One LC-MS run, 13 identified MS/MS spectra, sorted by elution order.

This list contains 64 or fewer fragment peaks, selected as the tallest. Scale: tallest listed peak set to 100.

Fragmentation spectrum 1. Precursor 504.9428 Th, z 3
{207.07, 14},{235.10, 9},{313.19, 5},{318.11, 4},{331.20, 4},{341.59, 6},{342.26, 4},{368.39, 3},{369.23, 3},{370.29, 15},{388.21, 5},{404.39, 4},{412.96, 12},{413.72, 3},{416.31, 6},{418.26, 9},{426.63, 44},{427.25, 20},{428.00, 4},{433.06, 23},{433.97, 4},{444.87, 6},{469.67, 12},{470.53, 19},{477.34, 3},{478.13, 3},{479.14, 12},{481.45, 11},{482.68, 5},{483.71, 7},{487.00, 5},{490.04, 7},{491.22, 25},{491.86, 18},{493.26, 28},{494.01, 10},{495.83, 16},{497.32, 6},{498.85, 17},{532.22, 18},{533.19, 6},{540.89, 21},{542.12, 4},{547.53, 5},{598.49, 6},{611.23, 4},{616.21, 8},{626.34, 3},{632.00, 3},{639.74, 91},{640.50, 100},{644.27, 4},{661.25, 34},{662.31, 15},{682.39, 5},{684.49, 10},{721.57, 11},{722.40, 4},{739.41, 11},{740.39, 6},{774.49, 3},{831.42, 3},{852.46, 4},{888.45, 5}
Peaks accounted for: {"y3": 318.11, "y4": 433.06, "y5": 532.22, "y6": 661.25, "y7": 774.49, "y8": 831.42, "y9": 888.45, "y9^2": 444.87, "b3": 369.23, "b4": 497.32, "b6": 682.39, "b7": 739.41, "b7^2": 370.29, "b8": 852.46, "b8^2": 426.63, "b9^2": 491.22, "b10^2": 540.89, "b11^2": 598.49, "y6-NH3": 644.27, "b4-H2O": 479.14, "precursor-H2O^3": 498.85, "y4 iso1": 433.97, "y5 iso1": 533.19, "y6 iso1": 662.31, "b7 iso1": 740.39}
Assignment: RLVQQGGIEVDGNK
Confidence in the match: confident, 99%

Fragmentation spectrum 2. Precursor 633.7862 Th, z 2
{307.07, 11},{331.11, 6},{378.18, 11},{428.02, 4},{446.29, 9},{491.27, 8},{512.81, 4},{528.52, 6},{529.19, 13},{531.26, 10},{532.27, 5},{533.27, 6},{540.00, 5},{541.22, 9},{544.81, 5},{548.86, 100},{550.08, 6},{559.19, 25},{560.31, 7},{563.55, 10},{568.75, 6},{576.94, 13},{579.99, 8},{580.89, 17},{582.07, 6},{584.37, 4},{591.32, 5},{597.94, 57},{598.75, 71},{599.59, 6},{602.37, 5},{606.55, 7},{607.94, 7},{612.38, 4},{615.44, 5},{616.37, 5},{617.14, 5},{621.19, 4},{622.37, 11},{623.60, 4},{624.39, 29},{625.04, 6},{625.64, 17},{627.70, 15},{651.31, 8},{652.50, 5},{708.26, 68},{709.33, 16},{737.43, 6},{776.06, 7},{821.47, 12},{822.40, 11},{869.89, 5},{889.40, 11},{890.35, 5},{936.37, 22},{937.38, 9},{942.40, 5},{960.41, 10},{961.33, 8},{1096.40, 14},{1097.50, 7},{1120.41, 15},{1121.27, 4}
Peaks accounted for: {"y2": 307.07, "y3": 378.18, "y4": 491.27, "y5": 651.31, "y6": 708.26, "y7": 821.47, "y8": 936.37, "y9": 1096.40, "y9^2": 548.86, "y10^2": 598.75, "b3": 331.11, "b5": 559.19, "b6": 616.37, "b8": 889.40, "b9": 960.41, "b10": 1120.41, "b4-H2O": 428.02, "b5-H2O": 541.22, "b9-H2O": 942.40, "b5 iso1": 560.31, "y5 iso1": 652.50, "y6 iso1": 709.33, "b8 iso1": 890.35, "y8 iso1": 937.38, "b9 iso1": 961.33, "y9 iso1": 1097.50, "b10 iso1": 1121.27}
Assignment: AVC[Carbamidomethyl]DIGC[Carbamidomethyl]IAC[Carbamidomethyl]K
Confidence in the match: confident, 99%

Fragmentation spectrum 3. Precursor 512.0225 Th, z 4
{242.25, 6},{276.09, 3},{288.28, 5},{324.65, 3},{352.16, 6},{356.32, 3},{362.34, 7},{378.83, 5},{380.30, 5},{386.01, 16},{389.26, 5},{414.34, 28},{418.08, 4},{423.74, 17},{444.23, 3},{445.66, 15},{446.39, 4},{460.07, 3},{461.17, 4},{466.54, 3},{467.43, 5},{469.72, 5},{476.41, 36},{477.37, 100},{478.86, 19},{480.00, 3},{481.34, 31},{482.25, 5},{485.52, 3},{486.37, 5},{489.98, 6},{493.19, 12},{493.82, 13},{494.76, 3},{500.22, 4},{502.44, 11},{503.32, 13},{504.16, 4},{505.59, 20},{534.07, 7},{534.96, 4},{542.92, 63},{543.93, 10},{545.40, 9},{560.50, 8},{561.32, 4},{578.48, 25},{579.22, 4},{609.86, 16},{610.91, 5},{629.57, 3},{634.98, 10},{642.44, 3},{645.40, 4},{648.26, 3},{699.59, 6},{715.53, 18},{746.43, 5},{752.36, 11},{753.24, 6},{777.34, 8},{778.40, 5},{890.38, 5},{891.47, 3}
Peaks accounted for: {"y2": 288.28, "y7^2": 414.34, "y8^2": 478.86, "y10^2": 578.48, "y11^2": 634.98, "y11^3": 423.74, "b6": 648.26, "b7": 777.34, "b8": 890.38, "b8^2": 445.66, "b9^2": 481.34, "b10^2": 545.40, "b11^2": 609.86, "b12^2": 645.40, "y10^3 or y3-NH3": 386.01, "y9^2 or y14^3": 542.92, "b8 iso1": 891.47}
Assignment: GFKSDIEIAQEAKPQDIR
Confidence in the match: confident, 99%

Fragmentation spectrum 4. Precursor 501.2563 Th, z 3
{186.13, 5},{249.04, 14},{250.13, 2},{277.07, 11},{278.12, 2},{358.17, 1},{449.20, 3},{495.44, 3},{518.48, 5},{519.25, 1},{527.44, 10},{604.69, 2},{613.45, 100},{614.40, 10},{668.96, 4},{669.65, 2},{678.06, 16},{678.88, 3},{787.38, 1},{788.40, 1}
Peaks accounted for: {"y7": 787.38, "y9^2": 527.44, "y11^2": 613.45, "y12^2": 678.06, "b2": 277.07, "b4": 449.20, "y9-H2O^2": 518.48, "y12-H2O^2": 668.96, "a2": 249.04, "precursor-H2O^3": 495.44}
Assignment: FEGDEHLDTVVLK
Confidence in the match: fairly confident, 90%

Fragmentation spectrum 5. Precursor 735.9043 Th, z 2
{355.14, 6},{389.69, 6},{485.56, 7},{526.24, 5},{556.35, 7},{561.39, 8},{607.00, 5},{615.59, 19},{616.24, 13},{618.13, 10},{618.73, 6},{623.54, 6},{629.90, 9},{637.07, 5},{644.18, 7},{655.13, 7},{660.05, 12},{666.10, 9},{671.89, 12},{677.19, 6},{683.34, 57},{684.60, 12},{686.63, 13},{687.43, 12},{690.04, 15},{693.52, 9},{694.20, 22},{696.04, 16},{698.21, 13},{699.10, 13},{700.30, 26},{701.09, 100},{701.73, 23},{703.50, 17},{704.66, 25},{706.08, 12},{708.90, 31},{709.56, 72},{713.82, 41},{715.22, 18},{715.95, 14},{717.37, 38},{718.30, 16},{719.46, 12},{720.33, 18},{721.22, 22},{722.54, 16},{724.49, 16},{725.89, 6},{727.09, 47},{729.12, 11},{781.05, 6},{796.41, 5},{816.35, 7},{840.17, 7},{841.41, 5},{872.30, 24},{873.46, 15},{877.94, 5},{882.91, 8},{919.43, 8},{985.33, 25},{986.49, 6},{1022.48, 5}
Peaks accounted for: {"y4": 526.24, "y7": 872.30, "y8": 985.33, "y11^2": 629.90, "b8-H2O": 796.41, "precursor-H2O^2": 727.09, "y7 iso1": 873.46, "y8 iso1": 986.49}
Assignment: IVSSVISQMHLEK
Confidence in the match: fairly confident, 90%

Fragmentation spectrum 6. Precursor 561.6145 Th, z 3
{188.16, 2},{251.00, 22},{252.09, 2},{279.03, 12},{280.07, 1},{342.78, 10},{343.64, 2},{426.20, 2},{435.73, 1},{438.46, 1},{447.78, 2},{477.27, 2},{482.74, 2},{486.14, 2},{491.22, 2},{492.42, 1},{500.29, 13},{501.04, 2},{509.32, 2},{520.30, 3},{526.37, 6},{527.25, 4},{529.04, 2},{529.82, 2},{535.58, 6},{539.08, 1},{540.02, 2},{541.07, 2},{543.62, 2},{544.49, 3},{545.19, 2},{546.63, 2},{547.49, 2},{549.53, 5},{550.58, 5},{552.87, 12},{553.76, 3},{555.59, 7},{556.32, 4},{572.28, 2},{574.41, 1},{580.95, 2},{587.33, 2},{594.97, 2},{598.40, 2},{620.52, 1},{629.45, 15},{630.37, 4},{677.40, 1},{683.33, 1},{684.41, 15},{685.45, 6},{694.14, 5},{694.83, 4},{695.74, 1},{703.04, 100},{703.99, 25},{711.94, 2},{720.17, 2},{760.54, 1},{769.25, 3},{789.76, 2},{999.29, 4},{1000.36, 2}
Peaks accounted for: {"y6": 684.41, "y6^2": 342.78, "y11^2": 629.45, "y12^2": 703.04, "b2": 279.03, "b8": 999.29, "b8^2": 500.29, "b8-H2O^2": 491.22, "a2": 251.00, "y6 iso1": 685.45, "b8 iso1": 1000.36}
Assignment: DYFNSKDEPVDLIK
Confidence in the match: confident, 99%

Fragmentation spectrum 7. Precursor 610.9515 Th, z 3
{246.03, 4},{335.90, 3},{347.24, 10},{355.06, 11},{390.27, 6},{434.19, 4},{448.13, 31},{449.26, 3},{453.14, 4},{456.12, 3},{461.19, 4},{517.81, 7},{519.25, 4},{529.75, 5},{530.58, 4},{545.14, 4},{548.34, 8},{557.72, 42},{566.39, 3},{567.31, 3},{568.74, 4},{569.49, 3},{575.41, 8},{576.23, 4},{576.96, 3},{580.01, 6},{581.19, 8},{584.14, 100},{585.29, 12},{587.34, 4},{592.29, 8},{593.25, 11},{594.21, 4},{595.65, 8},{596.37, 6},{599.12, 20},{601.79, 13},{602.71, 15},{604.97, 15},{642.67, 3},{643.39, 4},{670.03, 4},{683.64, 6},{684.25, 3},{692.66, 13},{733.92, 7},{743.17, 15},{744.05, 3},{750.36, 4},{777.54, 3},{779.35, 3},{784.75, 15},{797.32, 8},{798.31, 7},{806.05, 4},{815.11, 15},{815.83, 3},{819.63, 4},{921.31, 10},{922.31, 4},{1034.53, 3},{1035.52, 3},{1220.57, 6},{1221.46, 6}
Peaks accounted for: {"y2": 246.03, "y3": 347.24, "y4": 448.13, "y7": 797.32, "b8": 921.31, "b8^2": 461.19, "b9": 1034.53, "b9^2": 517.81, "b10^2": 575.41, "b11": 1220.57, "b12^2": 692.66, "b13^2": 743.17, "y5-H2O": 593.25, "y7-H2O": 779.35, "b11-H2O^2": 601.79, "b14-H2O^2 or b14-NH3^2": 784.75, "y14-H2O^2 or y14-NH3^2": 815.11, "precursor-H2O^3": 604.97, "y4 iso1": 449.26, "b8 iso1": 922.31, "b9 iso1": 1035.52}
Assignment: IAESEEDFIDAYTTAR
Confidence in the match: confident, 99%

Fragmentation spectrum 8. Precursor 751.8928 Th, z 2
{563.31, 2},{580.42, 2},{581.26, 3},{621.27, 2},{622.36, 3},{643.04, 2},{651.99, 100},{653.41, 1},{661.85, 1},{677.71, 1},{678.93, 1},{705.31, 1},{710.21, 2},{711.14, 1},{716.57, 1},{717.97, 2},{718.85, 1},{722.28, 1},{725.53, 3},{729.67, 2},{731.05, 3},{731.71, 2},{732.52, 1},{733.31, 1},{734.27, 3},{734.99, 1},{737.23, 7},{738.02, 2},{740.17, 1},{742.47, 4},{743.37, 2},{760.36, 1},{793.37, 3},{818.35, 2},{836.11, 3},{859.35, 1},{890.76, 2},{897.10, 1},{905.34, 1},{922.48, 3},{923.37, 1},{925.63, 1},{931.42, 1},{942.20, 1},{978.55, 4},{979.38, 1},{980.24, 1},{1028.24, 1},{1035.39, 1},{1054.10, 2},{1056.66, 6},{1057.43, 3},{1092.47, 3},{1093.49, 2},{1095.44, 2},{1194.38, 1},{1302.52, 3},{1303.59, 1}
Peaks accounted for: {"y7": 793.37, "y8": 922.48, "y10": 1092.47, "y12": 1302.52, "y12^2": 651.99, "b6": 581.26, "b6-H2O": 563.31, "y8 iso1": 923.37, "y10 iso1": 1093.49, "y12 iso1": 1303.59}
Assignment: SIPIGIEATDDMLK
Confidence in the match: confident, 99%

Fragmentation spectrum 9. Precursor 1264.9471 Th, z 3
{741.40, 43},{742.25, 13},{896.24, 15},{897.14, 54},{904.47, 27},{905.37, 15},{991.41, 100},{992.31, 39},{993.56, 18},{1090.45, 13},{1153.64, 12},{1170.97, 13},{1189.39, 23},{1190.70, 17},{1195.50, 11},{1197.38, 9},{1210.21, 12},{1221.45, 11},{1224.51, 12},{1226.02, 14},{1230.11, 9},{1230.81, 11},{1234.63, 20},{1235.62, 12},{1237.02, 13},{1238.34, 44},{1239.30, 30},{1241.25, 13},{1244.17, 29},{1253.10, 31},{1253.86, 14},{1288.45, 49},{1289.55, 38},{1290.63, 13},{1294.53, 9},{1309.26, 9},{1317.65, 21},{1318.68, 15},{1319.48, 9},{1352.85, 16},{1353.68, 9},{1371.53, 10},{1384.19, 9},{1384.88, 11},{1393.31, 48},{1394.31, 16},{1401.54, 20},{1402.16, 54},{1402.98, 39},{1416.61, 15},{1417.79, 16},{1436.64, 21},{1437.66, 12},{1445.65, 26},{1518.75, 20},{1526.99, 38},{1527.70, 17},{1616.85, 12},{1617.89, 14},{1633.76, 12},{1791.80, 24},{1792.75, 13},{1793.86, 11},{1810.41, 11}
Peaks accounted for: {"y6": 741.40, "y8": 991.41, "y9": 1090.45, "y16": 1791.80, "y20^2": 1153.64, "y22^2": 1238.34, "b12": 1317.65, "b15": 1616.85, "b23^2": 1253.10, "b26^2": 1402.16, "b28^2": 1526.99, "b23-H2O^2": 1244.17, "b8 or y7": 904.47, "y11 or y23^2": 1288.45, "y26^2 or b27^2": 1445.65, "y6 iso1": 742.25, "y8 iso1": 992.31, "b12 iso1": 1318.68, "b15 iso1": 1617.89, "y16 iso1": 1792.75}
Assignment: VLDDLGYKNVTVVAEQEQPDGSFPTVSYPNPEER
Confidence in the match: fairly confident, 90%

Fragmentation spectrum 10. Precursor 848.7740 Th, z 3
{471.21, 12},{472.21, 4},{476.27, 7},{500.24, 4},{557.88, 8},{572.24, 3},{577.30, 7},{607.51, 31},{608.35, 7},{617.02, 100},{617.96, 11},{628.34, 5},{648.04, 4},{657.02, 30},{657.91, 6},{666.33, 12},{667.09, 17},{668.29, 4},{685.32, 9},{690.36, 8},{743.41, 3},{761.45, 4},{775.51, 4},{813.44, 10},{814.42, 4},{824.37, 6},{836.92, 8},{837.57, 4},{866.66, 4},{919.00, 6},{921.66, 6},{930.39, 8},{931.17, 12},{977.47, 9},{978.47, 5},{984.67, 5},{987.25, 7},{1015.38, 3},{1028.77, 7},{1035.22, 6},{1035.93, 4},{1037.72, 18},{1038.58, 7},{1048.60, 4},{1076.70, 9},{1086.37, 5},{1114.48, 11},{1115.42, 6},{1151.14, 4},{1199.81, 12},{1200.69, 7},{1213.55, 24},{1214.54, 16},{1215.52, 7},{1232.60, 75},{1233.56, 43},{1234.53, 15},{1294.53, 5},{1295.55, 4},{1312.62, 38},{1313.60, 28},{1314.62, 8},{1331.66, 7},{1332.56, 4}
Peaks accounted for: {"y4": 476.27, "y5": 577.30, "y6": 690.36, "y7": 761.45, "y9": 977.47, "y10": 1048.60, "y12": 1232.60, "y12^2": 617.02, "y13": 1331.66, "y13^2": 666.33, "y17^2": 866.66, "y19^2": 930.39, "y21^2": 1037.72, "y23^2": 1151.14, "b4": 471.21, "b5": 572.24, "b6": 685.32, "b8": 813.44, "b10": 1015.38, "b11": 1114.48, "b12": 1213.55, "b12^2": 607.51, "b13": 1312.62, "b13^2": 657.02, "b24^2": 1199.81, "y7-H2O": 743.41, "b22-H2O^2": 1076.70, "b4 iso1": 472.21, "b8 iso1": 814.42, "y9 iso1": 978.47, "b11 iso1": 1115.42, "b12 iso1": 1214.54, "y12 iso1": 1233.56, "b13 iso1": 1313.60, "y13 iso1": 1332.56}
Assignment: DQNITLGASDVVVPSADTALTTEVK
Confidence in the match: confident, 99%

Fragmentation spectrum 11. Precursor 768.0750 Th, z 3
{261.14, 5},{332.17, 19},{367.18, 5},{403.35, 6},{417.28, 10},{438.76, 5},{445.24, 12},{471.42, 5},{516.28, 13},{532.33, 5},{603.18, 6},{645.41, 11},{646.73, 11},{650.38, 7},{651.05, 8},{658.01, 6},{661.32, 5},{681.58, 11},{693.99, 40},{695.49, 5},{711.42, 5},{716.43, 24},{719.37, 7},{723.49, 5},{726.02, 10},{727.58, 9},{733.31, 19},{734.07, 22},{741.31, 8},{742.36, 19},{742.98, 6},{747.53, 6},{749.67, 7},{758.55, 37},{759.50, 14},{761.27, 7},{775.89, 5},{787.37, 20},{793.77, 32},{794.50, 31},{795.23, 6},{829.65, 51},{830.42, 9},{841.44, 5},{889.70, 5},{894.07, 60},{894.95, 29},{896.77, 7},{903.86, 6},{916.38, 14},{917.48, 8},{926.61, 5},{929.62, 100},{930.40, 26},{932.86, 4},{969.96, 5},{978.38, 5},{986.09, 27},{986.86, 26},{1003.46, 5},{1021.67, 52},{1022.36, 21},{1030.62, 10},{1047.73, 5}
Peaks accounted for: {"y6": 742.36, "y7": 841.44, "y11^2": 650.38, "y12^2": 693.99, "y13^2": 758.55, "y14^2": 793.77, "y15^2": 829.65, "y16^2": 894.07, "y17^2": 929.62, "y18^2": 986.09, "y19^2": 1021.67, "b2": 261.14, "b3": 332.17, "b4": 445.24, "b5": 516.28, "b6": 645.41, "b7": 716.43, "b8": 787.37, "b9": 916.38, "b10": 1003.46, "a4": 417.28, "y19^3 or b13^2": 681.58, "b9 iso1": 917.48}
Assignment: FLAIAEAAESPVYVVHLSTER
Confidence in the match: confident, 99%

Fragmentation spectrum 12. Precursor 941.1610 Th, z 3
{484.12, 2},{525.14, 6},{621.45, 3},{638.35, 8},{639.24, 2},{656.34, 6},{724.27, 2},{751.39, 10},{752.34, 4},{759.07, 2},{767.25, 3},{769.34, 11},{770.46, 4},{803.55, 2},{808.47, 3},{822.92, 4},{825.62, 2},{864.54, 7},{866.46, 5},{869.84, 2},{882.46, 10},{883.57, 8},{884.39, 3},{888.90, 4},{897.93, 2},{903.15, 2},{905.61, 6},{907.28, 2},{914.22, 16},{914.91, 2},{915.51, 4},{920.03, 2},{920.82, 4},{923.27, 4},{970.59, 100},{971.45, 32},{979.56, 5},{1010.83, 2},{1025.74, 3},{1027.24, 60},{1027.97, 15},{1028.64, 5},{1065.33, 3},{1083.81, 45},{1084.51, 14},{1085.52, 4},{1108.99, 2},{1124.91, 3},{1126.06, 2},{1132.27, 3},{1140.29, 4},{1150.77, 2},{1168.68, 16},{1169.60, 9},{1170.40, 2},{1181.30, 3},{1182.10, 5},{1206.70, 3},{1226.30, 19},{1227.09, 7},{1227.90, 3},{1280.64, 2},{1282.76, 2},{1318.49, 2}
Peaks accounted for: {"y17^2": 970.59, "y18^2": 1027.24, "y19^2": 1083.81, "y20^2": 1140.29, "y21^2": 1168.68, "y22^2": 1226.30, "y23^2": 1282.76, "b7": 656.34, "b8": 769.34, "b9": 882.46, "b10": 979.56, "b7-H2O": 638.35, "b8-H2O": 751.39, "b7-H2O iso1": 639.24, "b8-H2O iso1": 752.34, "b8 iso1": 770.46}
Assignment: EAGIDGLIIPDLPFEENGEVRPIAEK
Confidence in the match: fairly confident, 90%

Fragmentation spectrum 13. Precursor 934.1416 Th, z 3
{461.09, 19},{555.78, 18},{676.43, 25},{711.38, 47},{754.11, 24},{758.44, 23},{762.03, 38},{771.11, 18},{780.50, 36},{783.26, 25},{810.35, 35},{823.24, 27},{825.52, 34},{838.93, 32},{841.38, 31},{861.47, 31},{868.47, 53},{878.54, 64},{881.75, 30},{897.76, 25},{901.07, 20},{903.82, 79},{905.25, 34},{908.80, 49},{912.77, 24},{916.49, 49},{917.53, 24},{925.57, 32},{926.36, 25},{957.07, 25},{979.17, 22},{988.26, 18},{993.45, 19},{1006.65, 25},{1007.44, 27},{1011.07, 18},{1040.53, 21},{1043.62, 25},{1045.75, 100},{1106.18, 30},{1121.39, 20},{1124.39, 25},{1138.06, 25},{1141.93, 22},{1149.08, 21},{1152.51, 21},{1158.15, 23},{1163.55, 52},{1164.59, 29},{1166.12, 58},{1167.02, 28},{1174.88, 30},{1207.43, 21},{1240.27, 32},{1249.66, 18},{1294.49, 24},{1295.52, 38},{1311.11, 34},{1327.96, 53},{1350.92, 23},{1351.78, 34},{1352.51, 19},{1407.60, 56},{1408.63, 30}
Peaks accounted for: {"y8": 878.54, "y11": 1163.55, "y12": 1294.49, "y13": 1351.78, "y17^2": 881.75, "y19^2": 988.26, "y20^2": 1045.75, "y22^2": 1138.06, "y23^2": 1166.12, "b8": 711.38, "b10": 925.57, "b14": 1350.92, "b16^2": 754.11, "b25^2": 1249.66, "b27^2": 1327.96, "y19-H2O^2": 979.17, "y11 iso1": 1164.59}
Assignment: GAEIVGAIDVNPDVVGMDIGDFAELGVK
Confidence in the match: fairly confident, 90%

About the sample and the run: Biological source: Eubacterium limosum. Cells lysed (RIPA, urea/thiourea), TCA precipitated, reduced, alkylated, trypsin digested; online 2D LC (high-pH C18 in 8 fractions, then low-pH C18) on Orbitrap Fusion, data-dependent MS/MS. Experimental condition: strain: ATCC 8486; genome: CP019962.1; material: cells; treatment: gamma-butyrobetaine as growth substrate; dose: 50 mM; medium: defined anaerobic low salt medium. Peptides were produced with trypsin as the protease. The mass spectrometer used for acquisition was Orbitrap Fusion. The fragment scans are low resolution (about ±0.5 m/z).